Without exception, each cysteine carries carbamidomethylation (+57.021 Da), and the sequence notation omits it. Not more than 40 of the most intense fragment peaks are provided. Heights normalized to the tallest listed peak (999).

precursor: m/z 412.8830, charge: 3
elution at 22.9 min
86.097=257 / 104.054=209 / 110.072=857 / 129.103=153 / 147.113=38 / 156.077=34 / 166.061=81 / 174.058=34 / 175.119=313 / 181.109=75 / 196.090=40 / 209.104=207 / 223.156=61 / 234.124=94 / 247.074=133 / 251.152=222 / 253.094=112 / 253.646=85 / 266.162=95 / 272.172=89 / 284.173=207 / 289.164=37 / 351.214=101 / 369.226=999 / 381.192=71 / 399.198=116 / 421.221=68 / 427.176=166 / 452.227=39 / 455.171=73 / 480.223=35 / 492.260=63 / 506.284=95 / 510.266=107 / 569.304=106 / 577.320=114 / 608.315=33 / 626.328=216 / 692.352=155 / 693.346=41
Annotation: 86.097 [imm(L/I)], 110.072 [imm(H)], 129.103 [y1-H2O], 147.113 [y1], 223.156 [a2], 251.152 [b2], 253.094 [internal-DH], 266.162 [y2-H2O], 284.173 [y2], 381.192 [y3-H2O], 399.198 [y3], 421.221 [b4-H2O], 492.260 [b5-H2O], 510.266 [b5], 569.304 [y5], 608.315 [y6-H2O], 626.328 [y6]
Sequence: LHSTATGGIDHK
Confidence: 99%
Runners-up: none found
Elemental formula: C52H85N17O18 | Intensity explained: 46% | Stretches of unproven order: L1-H2, S3-A5, G8-I9
Looks chimeric with: MDAHPPR [z=2] - 175.119 [y1], 247.074 [b2], 272.172 [y2], 369.226 [y3], 455.171 [b4], 506.284 [y4], 577.320 [y5], 692.352 [y6]

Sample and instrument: The digest was prepared with trypsin. Data were collected on Q Exactive Plus.